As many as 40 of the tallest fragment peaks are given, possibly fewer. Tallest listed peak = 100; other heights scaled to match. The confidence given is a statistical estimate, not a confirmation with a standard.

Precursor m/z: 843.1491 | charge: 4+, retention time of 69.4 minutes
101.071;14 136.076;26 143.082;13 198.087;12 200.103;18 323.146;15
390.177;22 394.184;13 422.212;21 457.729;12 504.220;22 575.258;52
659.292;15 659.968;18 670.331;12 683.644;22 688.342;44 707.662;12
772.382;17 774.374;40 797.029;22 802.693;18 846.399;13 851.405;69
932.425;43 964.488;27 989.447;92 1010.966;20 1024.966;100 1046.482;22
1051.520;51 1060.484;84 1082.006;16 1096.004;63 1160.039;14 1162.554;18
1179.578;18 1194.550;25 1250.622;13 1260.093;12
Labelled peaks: 390.177 (y3 +HAY), 504.220 (y4 +N), 575.258 (y5 +A), 688.342 (y6 +I), 851.405 (y7 +Y), 964.488 (y8 +L), 1051.520 (y9 +S), 1179.578 (y10 +Q), 1250.622 (y11 +A), 659.292 (b6), 772.382 (b7 +L), 422.212 (b8²⁺ +A), 457.729 (b9²⁺ +A), 774.374 (b14²⁺), 846.399 (b16²⁺ +GS), 932.425 (b18²⁺ +GD), 989.447 (b20²⁺ +GG), 659.968 (b20³⁺), 1024.966 (b21²⁺ +A), 683.644 (b21³⁺), 1060.484 (b22²⁺ +A), 1096.004 (b23²⁺ +A), 1160.039 (b24²⁺ +Q), 802.693 (b25³⁺ +S), 1260.093 (b26²⁺ +L), 1162.554 (y10-NH3), 1194.550 (b25-H2O²⁺), 143.082 (int(AA)), 200.103 (int(AQ)), 323.146 (int(ANH)), 394.184 (int(ANHA)), 101.071 (Q immonium), 136.076 (Y immonium)
Assignment: RAEMNGLAAQGRYEGSGDGGAAAQSLYIANHAY (high)
PTMs: none | Explained intensity: 90% | Protein: Fructose-bisphosphate aldolase C (Aldoc, P05063) | Position in protein: 331-363 | Species: Mus musculus | Precursor neutral mass: 3368.567 Da | Order taken from the database: R1-G6, Q10-E14, G15-S16, G17-D18, H31-Y33

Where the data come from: In terms of species, the sample is from Mus musculus. Sample details: strain: C57BL/10J; extract: SDS lysate, MED FASP LysC and trypsin digest. Protein digestion was performed with trypsin. Fragmentation by HCD; spectra measured on Q Exactive HF.